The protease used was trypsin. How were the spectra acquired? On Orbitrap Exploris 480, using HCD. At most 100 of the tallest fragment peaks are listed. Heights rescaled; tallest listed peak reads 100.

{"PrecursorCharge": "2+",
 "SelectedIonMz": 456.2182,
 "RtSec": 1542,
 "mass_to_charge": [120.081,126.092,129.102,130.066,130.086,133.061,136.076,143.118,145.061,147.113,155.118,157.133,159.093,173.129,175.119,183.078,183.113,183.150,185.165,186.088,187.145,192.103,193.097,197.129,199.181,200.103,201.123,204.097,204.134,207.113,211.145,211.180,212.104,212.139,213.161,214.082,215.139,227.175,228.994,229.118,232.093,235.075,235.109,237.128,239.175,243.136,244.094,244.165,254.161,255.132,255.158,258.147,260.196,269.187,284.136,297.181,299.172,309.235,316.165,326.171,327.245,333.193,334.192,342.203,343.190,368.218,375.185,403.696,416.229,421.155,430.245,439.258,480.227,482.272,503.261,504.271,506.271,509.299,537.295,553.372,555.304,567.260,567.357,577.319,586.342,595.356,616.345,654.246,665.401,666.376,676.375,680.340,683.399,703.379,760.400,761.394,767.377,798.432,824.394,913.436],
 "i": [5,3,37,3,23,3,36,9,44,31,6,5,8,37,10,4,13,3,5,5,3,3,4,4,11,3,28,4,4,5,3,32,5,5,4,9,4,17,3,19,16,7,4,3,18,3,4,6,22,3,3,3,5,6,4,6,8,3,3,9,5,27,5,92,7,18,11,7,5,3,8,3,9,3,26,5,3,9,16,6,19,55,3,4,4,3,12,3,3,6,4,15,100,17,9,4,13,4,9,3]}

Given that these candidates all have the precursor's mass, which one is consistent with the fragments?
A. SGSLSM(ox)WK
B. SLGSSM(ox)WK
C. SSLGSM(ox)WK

A
Number of matched b and y ions: 10 for A, 8 for B and 6 for C.

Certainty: secure
Assignments: 129.10 y1-H2O | 130.09 y1-NH3 | 145.06 b2 | 147.11 y1 | 159.09 Imm-W | 204.10 a3 | 214.08 b3-H2O | 232.09 b3 | 258.15 int. GSL | 284.14 y4++ | 316.17 y2-NH3 | 333.19 y2 | 375.19 y6-H2O++ | 403.70 y7-H2O++ | 416.23 y3-CH4SO | 421.16 int. SM(ox)W | 480.23 y3 | 503.26 y4-CH4SO | 567.26 y4 | 616.35 y5-CH4SO | 680.34 y5 | 703.38 y6-CH4SO | 760.40 y7-CH4SO | 767.38 y6 | 824.39 y7